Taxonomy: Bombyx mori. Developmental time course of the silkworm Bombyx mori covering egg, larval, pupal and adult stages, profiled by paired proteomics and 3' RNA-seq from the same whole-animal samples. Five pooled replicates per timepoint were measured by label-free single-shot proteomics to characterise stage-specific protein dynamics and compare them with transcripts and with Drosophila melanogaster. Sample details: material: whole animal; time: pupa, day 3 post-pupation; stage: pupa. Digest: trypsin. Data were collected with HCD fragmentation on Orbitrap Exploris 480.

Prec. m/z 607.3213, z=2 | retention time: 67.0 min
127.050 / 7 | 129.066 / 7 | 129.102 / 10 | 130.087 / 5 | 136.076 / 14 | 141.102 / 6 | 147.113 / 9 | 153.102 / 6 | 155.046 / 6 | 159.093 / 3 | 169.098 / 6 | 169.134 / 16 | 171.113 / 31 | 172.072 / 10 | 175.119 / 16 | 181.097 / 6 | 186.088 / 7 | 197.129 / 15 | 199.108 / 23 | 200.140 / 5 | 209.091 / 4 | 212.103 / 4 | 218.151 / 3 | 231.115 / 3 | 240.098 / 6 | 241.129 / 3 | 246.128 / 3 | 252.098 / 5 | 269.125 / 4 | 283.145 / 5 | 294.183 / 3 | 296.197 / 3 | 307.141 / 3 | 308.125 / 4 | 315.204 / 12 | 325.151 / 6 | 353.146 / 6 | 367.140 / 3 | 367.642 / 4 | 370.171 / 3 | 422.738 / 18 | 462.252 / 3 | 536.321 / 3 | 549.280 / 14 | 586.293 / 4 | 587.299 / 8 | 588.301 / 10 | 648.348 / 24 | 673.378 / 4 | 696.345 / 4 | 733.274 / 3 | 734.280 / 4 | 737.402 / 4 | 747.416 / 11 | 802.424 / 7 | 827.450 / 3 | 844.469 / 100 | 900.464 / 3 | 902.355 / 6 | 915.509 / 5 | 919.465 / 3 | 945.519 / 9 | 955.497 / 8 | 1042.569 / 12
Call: GNPTPVVSWTR [high, 99%]
Formula: C54H84N16O16
Calculated monoisotopic mass: 1212.6251 Da
Error: +2.4 ppm
Intensity explained: 61%
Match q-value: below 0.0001
Taxon: Bombyx mori
Precursor neutral mass: 1212.628 Da
Order not fixed by the main ion series: G1-N2, W9-T10
Fragment ions:
175.119: y(1)
462.252: y(3)
549.280: y(4)
648.348: y(5)
747.416: y(6)
844.469: y(7)
422.738: y(7)^2
945.519: y(8)
1042.569: y(9)
172.072: b(2)
269.125: b(3)
370.171: b(4)
827.450: y(7)-NH3
155.046: b(2)-NH3
252.098: b(3)-NH3
353.146: b(4)-NH3
241.129: a(3)
169.134: int. PV-CO
171.113: int. PT-CO
181.097: int. PT-H2O
197.129: int. PV
199.108: int. PT
212.103: int. NP
296.197: int. PVV
159.093: imm. W
Apparently also in the isolation window: ANLLEHVVYR, charge 2, m/z 607.34; its peaks: b(2) 186.088, y(4) 536.321, y(5) 673.378, y(6) 802.424, y(7) 915.509